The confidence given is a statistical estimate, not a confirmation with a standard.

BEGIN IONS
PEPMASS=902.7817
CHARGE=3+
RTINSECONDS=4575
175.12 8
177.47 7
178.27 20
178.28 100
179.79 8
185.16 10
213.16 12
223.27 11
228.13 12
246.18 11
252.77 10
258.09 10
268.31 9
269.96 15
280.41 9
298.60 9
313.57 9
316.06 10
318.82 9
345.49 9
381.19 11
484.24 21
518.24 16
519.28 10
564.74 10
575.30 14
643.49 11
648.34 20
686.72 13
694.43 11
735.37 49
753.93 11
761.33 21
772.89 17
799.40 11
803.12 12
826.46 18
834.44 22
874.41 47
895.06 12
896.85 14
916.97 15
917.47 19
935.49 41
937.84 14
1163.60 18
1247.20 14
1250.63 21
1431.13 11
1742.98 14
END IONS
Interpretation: INEPC[Carbamidomethyl]FLPGTVEVSDLTVSC[Carbamidomethyl]ELVK - 0.90
PTMs: carbamidomethylation on C5 and carbamidomethylation on C20
Chemical formula: C118H192N28O40S2
Precursor error: -2.2 ppm
Explained intensity: 40%
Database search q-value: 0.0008
Measured neutral mass: 2705.323 Da
Residues whose order the peaks leave open: I1-N2, E3-F6, P8-V13, D15-L16, C20-L22, V23-K24
Identified fragments:
- 228.13: b2
- 246.18: y2
- 484.24: int PGTVE
- 518.24: int PC[Carbamidomethyl]FL
- 648.34: y5
- 735.37: y6
- 761.33: b6
- 834.44: y7
- 874.41: b7
- 916.97: y17++
- 917.47: y8-H2O
- 935.49: y8
- 1163.60: y10
- 1250.63: y11

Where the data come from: Sample: Saccharomyces cerevisiae. Digested with trypsin. Mass spectrometer used: Orbitrap Fusion Lumos.